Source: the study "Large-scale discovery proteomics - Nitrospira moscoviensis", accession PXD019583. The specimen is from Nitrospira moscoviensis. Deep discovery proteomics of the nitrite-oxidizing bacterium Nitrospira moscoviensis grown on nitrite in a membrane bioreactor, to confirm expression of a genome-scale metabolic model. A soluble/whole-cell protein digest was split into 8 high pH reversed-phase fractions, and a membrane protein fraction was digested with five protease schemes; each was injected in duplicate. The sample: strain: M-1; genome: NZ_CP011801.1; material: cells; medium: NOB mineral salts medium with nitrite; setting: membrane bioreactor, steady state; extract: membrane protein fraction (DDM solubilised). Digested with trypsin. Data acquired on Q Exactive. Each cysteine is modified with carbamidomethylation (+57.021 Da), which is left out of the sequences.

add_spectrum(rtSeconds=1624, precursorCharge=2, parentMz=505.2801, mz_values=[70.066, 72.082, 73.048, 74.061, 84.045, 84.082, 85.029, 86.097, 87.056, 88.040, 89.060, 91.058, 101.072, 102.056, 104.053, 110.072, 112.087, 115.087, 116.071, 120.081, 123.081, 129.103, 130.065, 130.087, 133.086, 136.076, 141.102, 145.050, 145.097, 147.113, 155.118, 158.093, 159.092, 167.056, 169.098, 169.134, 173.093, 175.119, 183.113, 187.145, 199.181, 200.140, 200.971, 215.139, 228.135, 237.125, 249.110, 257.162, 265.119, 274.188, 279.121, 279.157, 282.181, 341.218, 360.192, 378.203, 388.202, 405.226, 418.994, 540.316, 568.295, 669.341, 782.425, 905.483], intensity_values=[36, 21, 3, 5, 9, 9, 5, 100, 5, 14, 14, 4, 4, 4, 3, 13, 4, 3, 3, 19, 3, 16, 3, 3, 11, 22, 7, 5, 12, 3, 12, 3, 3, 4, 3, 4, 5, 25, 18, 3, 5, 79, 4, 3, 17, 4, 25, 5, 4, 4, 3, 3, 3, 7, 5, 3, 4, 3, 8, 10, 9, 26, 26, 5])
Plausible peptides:
#1 NLLTYMVR, probability 99%
PTMs: none
Matched intensity: 55%
Backbone bonds with an ion: 6 of 7
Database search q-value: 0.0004
Source protein: LPS-assembly protein LptD (NITMOv2_1443, A0A0K2GA99)
Location: 520-527
Protein's organism: Nitrospira moscoviensis
Precursor neutral mass: 1008.546 Da
Stretches of unproven order: N1-L2
Assignments: 175.119 [y1], 274.188 [y2], 405.226 [y3], 568.295 [y4], 669.341 [y5], 782.425 [y6], 228.135 [b2], 341.218 [b3], 158.093 [y1-NH3], 257.162 [y2-NH3], 388.202 [y3-NH3], 87.056 [a1], 200.140 [a2], 187.145 [internal LT-CO], 215.139 [internal LT], 237.125 [internal TY-CO], 265.119 [internal TY], 360.192 [internal LTY-H2O], 378.203 [internal LTY], 72.082 [immonium V], 74.061 [immonium T], 86.097 [immonium L/I], 104.053 [immonium M], 112.087 [immonium R-NH3], 136.076 [immonium Y]